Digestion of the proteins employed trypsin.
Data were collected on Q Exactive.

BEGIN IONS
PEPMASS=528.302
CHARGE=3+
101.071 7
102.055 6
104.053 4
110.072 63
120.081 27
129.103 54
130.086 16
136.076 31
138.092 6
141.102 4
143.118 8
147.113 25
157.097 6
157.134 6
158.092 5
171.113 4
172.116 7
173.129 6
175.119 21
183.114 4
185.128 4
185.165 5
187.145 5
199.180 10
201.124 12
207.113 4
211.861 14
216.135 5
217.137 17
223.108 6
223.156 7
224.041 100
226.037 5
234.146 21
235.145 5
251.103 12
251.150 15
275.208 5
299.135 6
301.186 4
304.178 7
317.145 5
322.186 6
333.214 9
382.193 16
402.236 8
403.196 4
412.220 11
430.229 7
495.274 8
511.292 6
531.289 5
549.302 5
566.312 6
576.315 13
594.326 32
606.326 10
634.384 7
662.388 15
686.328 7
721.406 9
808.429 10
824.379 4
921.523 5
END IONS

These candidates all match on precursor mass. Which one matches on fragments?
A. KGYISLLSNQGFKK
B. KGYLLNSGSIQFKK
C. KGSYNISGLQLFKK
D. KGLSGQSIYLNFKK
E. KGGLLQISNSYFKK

Choose A, KGYISLLSNQGFKK. Series b and y, matched ions: 8 for A, 2 for B, 2 for C, 2 for D and 2 for E.

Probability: 99%
Ions assigned: y1-H2O at 129.103; immonium Y at 136.076; immonium F at 120.081; y1 at 147.113; y1-NH3 at 130.086; b6 at 662.388; y7 at 808.429; y6 at 721.406; immonium Q at 101.071; y5++ at 304.178; b5-H2O at 531.289; y2 at 275.208; b5 at 549.302; y8 at 921.523